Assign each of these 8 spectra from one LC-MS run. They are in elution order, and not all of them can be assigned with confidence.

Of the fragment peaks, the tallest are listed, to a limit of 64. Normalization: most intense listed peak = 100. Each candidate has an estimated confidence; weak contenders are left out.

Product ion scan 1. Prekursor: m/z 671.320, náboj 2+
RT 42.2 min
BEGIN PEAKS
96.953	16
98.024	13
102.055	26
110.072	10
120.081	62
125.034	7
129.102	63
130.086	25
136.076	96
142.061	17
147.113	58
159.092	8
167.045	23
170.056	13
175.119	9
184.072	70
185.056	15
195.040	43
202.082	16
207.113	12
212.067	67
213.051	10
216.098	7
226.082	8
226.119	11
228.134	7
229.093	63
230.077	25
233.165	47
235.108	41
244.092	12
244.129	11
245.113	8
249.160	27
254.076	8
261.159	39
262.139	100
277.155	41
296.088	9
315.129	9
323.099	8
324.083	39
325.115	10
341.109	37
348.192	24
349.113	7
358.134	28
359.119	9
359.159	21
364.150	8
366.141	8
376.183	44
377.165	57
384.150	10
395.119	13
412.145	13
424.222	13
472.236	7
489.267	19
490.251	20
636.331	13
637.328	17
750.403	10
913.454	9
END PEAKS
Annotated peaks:
147.113  y1
262.139  y2
377.165  y3
490.251  y4
750.403  y6
229.093  b2
358.134  b3
129.102  y1-H2O
130.086  y1-NH3
244.129  y2-H2O
245.113  y2-NH3
359.159  y3-H2O
472.236  y4-H2O
212.067  b2-NH3
341.109  b3-NH3
412.145  b4-NH3
207.113  AY-CO internal
216.098  NE-CO internal
226.082  NE-H2O internal
233.165  LF-CO internal
235.108  AY internal
244.092  NE internal
249.160  YL-CO internal
261.159  LF internal
277.155  YL internal
315.129  NEA internal
348.192  AYL internal
364.150  EAY internal
424.222  YLF internal
489.267  LFIN(deam) internal
102.055  imm. E
120.081  imm. F
136.076  imm. Y
Sequence: NNEAYLFIN(deam)DK 0.90
Formula: C60H88N14O21
Calculated mass: 1340.6248 Da
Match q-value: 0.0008

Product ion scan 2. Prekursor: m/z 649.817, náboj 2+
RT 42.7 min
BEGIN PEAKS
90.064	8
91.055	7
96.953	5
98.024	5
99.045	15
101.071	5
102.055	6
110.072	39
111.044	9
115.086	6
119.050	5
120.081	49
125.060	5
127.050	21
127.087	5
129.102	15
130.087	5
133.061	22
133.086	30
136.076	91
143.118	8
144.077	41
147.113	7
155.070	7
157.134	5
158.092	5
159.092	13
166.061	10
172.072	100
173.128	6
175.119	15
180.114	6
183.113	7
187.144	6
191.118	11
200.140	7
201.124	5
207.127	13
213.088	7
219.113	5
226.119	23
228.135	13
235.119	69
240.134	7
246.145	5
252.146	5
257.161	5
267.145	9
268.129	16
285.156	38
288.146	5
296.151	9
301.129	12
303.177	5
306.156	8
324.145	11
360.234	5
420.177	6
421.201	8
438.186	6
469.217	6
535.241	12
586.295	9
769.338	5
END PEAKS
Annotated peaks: no ion series assigned
Sequence: unknown

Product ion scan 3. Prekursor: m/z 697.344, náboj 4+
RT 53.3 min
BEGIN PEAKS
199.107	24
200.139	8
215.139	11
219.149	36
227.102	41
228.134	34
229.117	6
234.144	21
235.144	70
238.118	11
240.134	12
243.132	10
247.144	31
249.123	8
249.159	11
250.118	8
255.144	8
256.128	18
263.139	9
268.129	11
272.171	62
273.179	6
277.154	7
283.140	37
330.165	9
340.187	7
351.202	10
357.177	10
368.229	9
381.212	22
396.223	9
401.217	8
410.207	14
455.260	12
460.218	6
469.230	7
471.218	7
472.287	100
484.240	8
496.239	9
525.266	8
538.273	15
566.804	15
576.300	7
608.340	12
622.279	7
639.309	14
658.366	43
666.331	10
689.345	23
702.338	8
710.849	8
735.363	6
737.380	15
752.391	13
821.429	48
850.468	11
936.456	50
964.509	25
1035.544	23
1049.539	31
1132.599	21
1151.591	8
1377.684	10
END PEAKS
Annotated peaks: no ion series assigned
Sequence: unidentified

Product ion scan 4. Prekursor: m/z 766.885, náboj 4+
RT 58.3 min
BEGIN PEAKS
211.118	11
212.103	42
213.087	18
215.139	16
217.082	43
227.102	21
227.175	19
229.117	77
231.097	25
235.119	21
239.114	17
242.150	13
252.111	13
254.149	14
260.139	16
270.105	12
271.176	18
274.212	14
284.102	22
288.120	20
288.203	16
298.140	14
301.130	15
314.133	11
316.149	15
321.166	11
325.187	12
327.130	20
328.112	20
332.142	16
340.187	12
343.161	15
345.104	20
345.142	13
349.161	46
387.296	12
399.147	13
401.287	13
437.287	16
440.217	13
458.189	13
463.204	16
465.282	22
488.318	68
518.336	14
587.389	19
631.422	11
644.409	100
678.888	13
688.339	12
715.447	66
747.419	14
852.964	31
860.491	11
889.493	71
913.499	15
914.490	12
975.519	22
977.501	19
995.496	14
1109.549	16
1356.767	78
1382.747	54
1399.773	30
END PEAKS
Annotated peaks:
288.203  y2
401.287  y3
488.318  y4
587.389  y5
644.409  y6
715.447  y7
1399.773  y12
229.117  b2
316.149  b3
271.176  y2-NH3
1382.747  y12-NH3
298.140  b3-H2O
242.150  AGL internal
288.120  SEA internal
340.187  PEL internal
345.142  SEAG internal
349.161  PNH internal
463.204  NPNH internal
688.339  PNHPEL internal
Sequence: VESEAGLTETWNPNHPELK(cam)C(cam)AGVSLIR 0.25; alternatively VESEAGLTETWNPNHPE(cam)LKC(cam)AGVSLIR 0.10
Localization is not certain.

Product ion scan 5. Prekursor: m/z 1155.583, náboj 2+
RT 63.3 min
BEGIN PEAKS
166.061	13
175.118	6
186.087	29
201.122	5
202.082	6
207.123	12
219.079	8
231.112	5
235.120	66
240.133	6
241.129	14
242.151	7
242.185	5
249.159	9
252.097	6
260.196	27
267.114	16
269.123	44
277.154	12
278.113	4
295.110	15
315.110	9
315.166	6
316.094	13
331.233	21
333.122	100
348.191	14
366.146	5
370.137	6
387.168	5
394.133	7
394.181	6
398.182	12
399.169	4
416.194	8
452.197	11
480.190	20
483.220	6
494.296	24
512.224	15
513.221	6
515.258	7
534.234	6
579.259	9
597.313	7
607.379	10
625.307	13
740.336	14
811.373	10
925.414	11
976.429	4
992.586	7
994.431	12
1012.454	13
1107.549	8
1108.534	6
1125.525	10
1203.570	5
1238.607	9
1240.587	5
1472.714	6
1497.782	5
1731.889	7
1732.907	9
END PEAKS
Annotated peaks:
260.196  y2
331.233  y3
494.296  y4
607.379  y5
1497.782  y13
1731.889  y15
186.087  b2
333.122  b3
480.190  b4
579.259  b5
976.429  b8
242.185  y2-H2O
269.123  b3-CH4SO
315.110  b3-H2O
316.094  b3-NH3
416.194  b4-CH4SO
515.258  b5-CH4SO
452.197  a4
315.166  NSI internal
348.191  IYA internal
366.146  AM(ox)F internal
394.181  M(ox)FV internal
398.182  PHY internal
512.224  PHYN internal
625.307  PHYNL internal
740.336  PHYNLN(deam) internal
1732.907  y15+i
Sequence: NAM(ox)FVPHYNLN(deam)ANSIIYALK 0.45; alternatively NAM(ox)FVPHYNLN(deam)ANSILYALK 0.45; alternatively NAM(ox)FVPHYNLNAN(deam)SIIYALK 0.05; alternatively NAM(ox)FVPHYN(deam)LNANSIIYALK 0.05

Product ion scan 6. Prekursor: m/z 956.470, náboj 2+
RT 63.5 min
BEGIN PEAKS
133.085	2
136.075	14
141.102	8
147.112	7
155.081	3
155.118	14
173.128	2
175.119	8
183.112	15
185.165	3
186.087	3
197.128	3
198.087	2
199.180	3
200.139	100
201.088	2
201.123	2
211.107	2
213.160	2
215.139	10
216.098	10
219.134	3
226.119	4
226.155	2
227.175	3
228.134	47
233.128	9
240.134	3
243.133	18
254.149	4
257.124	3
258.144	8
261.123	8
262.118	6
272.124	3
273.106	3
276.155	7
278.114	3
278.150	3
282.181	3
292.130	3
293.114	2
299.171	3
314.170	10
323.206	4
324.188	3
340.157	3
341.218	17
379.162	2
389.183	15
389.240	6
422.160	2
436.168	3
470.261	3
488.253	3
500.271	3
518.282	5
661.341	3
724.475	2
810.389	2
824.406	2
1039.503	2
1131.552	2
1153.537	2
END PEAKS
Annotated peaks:
147.112  y1
276.155  y2
389.240  y3
518.282  y4
661.341  y5
824.406  y6
1039.503  y8
1153.537  y9
228.134  b2
341.218  b3
470.261  b4
258.144  y2-H2O
500.271  y4-H2O
211.107  b2-NH3
323.206  b3-H2O
324.188  b3-NH3
200.139  a2
198.087  NT-H2O internal
199.180  IL-CO internal
201.088  EA internal
215.139  LE-CO internal
216.098  NT internal
227.175  IL internal
243.133  LE internal
262.118  FN internal
272.124  EAA internal
273.106  E(me)E internal
278.114  NY internal
314.170  LEA internal
379.162  TNY internal
436.168  YE(me)E internal
136.075  imm. Y
Sequence: NILEAAFNTNYE(me)EIEK 0.90
Formula: C85H130N20O30
Calculated mass: 1910.9262 Da
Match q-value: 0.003

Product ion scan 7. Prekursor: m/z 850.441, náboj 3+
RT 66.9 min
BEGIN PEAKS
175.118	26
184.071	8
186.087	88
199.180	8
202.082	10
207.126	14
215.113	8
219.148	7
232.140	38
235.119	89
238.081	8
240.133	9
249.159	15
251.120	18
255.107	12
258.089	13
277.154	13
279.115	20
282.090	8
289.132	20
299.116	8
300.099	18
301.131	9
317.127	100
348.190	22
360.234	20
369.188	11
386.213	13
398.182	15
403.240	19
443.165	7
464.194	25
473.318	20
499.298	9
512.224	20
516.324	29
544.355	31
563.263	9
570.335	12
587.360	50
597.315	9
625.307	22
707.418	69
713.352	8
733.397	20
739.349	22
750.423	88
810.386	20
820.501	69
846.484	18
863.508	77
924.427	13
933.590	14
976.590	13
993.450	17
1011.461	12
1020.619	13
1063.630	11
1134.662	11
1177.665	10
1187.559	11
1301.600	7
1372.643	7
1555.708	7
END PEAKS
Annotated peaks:
175.118  y1
232.140  y2
403.240  y3
516.324  y4
587.360  y5
750.423  y6
863.508  y7
976.590  y8
1063.630  y9
1177.665  y10
186.087  b2
317.127  b3
464.194  b4
563.263  b5
1187.559  b10
1301.600  b11
1372.643  b12
215.113  y2-NH3
386.213  y3-NH3
499.298  y4-NH3
570.335  y5-NH3
733.397  y6-NH3
846.484  y7-NH3
299.116  b3-H2O
300.099  b3-NH3
1555.708  b14-H2O
289.132  a3
184.071  NS-H2O internal
202.082  NS internal
235.119  PH internal
249.159  IY-CO internal
251.120  MF-CO internal
277.154  IY internal
279.115  MF internal
301.131  HY internal
348.190  IYA internal
398.182  PHY internal
512.224  PHYN internal
625.307  PHYNL internal
739.349  PHYNLN internal
Sequence: NAMFVPHYNLNANSIIYALK(carb)GR 0.45; alternatively NAMFVPHYNLNANSILYALK(carb)GR 0.45
I/L variants: identical fragment masses.

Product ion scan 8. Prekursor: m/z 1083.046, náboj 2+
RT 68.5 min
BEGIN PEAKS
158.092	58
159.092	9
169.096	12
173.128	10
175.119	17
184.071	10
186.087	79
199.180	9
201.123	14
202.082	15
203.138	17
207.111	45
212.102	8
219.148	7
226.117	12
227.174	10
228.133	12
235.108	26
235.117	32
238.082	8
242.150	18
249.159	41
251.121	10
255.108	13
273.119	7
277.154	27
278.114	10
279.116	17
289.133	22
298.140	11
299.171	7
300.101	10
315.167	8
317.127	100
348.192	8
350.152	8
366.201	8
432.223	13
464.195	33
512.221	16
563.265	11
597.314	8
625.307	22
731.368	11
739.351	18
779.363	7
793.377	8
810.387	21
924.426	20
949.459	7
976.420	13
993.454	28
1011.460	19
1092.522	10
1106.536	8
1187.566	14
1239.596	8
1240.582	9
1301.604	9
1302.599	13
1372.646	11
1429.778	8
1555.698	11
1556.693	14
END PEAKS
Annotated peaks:
203.138  y2
366.201  y3
186.087  b2
317.127  b3
464.195  b4
563.265  b5
1187.566  b10
1301.604  b11
1372.646  b12
348.192  y3-H2O
300.101  b3-NH3
779.363  b7-H2O
1555.698  b14-H2O
1556.693  b14-NH3
158.092  a2
289.133  a3
255.108  ANS-H2O internal
273.119  ANS internal
299.171  LNA internal
315.167  NSI internal
350.152  AMF internal
512.221  PHYN internal
625.307  PHYNL internal
739.351  PHYNLN internal
1302.599  b11+i
Sequence: NAMFVPHYNLNANSIIYAL 0.50; alternatively NAMFVPHYNLNANSILYAL 0.50
I/L variants: identical fragment masses.

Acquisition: Proteins were subjected to digestion with trypsin. Spectra were acquired by HCD fragmentation.